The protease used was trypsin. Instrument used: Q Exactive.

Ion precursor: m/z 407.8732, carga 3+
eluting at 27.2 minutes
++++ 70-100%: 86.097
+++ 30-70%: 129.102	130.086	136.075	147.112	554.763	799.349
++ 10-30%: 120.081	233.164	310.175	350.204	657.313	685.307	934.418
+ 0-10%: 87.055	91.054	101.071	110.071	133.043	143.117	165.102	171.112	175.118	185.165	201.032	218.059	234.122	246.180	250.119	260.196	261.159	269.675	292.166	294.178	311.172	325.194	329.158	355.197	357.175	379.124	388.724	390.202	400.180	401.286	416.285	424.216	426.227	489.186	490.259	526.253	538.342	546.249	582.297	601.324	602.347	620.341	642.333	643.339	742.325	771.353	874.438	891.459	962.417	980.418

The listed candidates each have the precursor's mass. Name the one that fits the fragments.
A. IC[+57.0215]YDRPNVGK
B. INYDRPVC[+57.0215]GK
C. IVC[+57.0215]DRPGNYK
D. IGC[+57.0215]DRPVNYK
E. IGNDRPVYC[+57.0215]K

It's D: IGC[+57.0215]DRPVNYK.

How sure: 99%
Fragment ions: {"immonium L/I": 86.097, "y1": 147.112, "y1-H2O": 129.102, "immonium Y": 136.075, "y1-NH3": 130.086, "y9++": 554.763, "y2": 310.175, "internal GC[+57.0215]DR": 489.186, "a2": 143.117, "y6++": 388.724, "internal PVN": 311.172, "immonium N": 87.055, "y5": 620.341, "b2": 171.112, "internal GC[+57.0215]": 218.059, "y7": 891.459, "y9-NH3++": 546.249, "y3": 424.216, "y7-NH3": 874.438, "y2-H2O": 292.166, "immonium C(cam)": 133.043, "y8++": 526.253}